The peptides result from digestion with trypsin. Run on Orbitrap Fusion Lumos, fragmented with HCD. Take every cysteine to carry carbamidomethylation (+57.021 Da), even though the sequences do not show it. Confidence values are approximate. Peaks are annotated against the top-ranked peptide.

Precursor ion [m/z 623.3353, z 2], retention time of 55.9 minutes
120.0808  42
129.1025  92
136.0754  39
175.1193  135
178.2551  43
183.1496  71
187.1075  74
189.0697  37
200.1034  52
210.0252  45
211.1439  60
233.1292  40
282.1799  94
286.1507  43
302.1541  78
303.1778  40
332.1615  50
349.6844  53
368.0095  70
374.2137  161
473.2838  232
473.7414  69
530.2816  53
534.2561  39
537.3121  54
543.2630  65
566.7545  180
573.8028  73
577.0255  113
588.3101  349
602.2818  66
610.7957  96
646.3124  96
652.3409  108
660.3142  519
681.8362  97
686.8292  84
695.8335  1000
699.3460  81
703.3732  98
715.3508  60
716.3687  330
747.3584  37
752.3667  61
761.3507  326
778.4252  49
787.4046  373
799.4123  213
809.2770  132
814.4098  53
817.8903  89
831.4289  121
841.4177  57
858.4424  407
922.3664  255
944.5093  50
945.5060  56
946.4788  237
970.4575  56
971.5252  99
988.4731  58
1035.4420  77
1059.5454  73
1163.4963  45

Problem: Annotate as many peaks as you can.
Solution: 120.0808 is Imm-F, 136.0754 is Imm-Y, 175.1193 is y1, 187.1075 is b2, 282.1799 is b3-H2O, 473.7414 is y7(2+), 530.2816 is y8(2+), 537.3121 is y4, 573.8028 is y9(2+), 652.3409 is y5, 799.4123 is y6, 946.4788 is y7, 1059.5454 is y8

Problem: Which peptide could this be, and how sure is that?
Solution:
* VSIFFDYAKR - 99%